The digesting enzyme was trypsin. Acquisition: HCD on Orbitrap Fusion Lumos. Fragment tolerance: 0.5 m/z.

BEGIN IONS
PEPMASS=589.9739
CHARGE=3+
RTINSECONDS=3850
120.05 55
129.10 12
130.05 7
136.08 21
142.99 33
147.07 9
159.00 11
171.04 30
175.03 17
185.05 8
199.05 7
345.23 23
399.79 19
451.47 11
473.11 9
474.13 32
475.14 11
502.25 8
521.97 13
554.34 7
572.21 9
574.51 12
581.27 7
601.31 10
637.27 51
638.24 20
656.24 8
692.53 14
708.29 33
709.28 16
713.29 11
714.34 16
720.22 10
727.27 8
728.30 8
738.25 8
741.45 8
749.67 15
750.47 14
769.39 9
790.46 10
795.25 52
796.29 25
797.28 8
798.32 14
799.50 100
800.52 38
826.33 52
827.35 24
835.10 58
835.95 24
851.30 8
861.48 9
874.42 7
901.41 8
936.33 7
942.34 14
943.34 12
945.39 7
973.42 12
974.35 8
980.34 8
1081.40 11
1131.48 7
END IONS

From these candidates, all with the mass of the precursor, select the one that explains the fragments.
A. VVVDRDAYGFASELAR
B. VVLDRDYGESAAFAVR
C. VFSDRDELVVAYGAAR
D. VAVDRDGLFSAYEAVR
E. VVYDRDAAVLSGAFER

D, which is VAVDRDGLFSAYEAVR. b and y ions matched to peaks: 4 for A, 6 for B, 6 for C, 18 for D and 7 for E.

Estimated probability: 0.99
Annotated peaks:
- 120.05: imm. F
- 136.08: imm. Y
- 142.99: a2
- 171.04: b2
- 175.03: y1
- 345.23: y3
- 474.13: y4
- 475.14: y4 M+1
- 637.27: y5
- 656.24: b6
- 692.53: y12++
- 708.29: y6
- 709.28: y6 M+1
- 713.29: b7
- 749.67: y13++
- 790.46: y14-H2O++
- 795.25: y7
- 796.29: y7 M+1
- 799.50: y14++
- 826.33: b8
- 827.35: b8 M+1
- 835.10: y15++
- 942.34: y8
- 973.42: b9
- 974.35: b9 M+1
- 1131.48: b11